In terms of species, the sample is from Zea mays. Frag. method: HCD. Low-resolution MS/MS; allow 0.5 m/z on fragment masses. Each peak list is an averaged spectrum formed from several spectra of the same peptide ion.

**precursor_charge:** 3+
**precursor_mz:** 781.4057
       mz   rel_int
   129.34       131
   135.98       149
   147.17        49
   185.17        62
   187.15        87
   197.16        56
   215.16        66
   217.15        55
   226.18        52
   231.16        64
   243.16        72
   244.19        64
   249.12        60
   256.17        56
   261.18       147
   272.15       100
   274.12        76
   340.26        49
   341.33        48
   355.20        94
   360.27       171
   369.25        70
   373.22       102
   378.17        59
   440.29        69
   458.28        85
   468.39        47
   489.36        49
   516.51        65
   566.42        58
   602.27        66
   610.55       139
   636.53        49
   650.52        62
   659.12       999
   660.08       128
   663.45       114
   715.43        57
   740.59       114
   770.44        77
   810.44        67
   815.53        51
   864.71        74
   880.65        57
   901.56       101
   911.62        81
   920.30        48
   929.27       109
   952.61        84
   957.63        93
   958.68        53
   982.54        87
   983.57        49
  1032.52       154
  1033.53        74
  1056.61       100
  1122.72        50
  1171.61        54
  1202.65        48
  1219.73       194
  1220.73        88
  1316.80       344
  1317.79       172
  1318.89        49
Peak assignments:
- 659.12: y12++
- 1316.80: y12
- 1219.73: y11
- 1317.79: y12 isotope
- 360.27: y3
- 1032.52: b19-H2O++
- 135.98: imm(Y)
- 261.18: y2
- 610.55: y11++
- 740.59: y13++
- 929.27: y16++
- 373.22: b4
- 272.15: b3
- 355.20: b4-H2O
- 1220.73: y11 isotope
- 187.15: b4++
- 458.28: a5
- 952.61: y8
- 864.71: y15++
- 243.16: y2-H2O
- 815.53: y7
- 1122.72: y10
- 489.36: y4
- 147.17: y1
Peptide: VGDTIEFTYPPGIHNVLEVNK
Certainty: very strong, 99%
Modifications: none
Molecular formula: C107H164N26O33
Theoretical neutral mass: 2341.1954 Da
Explained intensity: 57%
Bonds covered: 14 of 20